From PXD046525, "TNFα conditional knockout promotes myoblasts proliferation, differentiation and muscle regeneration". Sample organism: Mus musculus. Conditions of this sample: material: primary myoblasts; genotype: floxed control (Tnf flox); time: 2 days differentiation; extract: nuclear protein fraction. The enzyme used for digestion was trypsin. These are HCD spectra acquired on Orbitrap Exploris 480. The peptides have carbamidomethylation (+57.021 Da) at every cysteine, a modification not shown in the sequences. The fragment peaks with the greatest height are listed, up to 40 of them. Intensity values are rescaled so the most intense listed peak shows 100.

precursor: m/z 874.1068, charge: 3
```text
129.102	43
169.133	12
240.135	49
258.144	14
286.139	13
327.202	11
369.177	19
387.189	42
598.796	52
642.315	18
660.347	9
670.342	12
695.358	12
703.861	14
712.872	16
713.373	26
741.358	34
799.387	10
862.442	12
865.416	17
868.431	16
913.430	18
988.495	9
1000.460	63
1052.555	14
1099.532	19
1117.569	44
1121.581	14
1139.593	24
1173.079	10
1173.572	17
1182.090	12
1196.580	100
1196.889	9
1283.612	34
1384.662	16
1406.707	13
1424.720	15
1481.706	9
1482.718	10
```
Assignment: EKEPTKPLESPTSPVSNETTSSFK
Assignment confidence: firm
Chemical formula: C113H182N28O43
Monoisotopic mass: 2619.2916 Da
Precursor error: +2.7 ppm
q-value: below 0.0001
Neutral mass: 2619.299 Da
Stretches of unproven order: E1-K2, P4-K6, P7-E9, T19-K24
Labelled peaks: y6 (670.34), y7 +E (799.39), y8 +N (913.43), y9 +S (1000.46), y10 +V (1099.53), y11 +P (1196.58), y11++ (598.80), y12 +S (1283.61), y12++ (642.32), y13 +T (1384.66), y14 +P (1481.71), y14++ (741.36), y21++ (1117.57), y22++ +E (1182.09), b2 +EK (258.14), b3 +E (387.19), b6 +PTK (713.37), b9 +PLE (1052.56), b10 +S (1139.59), b13 +PTS (1424.72), b13++ (712.87), y1-H2O (129.10), y22-H2O++ (1173.08), y22-NH3++ (1173.57), b2-H2O (240.14), b3-H2O (369.18), b10-H2O (1121.58), b12-H2O++ (660.35), b13-H2O (1406.71), b13-H2O++ (703.86), p-NH3+++ (868.43), int(SPT) (286.14), int(PTK) (327.20), y14 isotope (1482.72)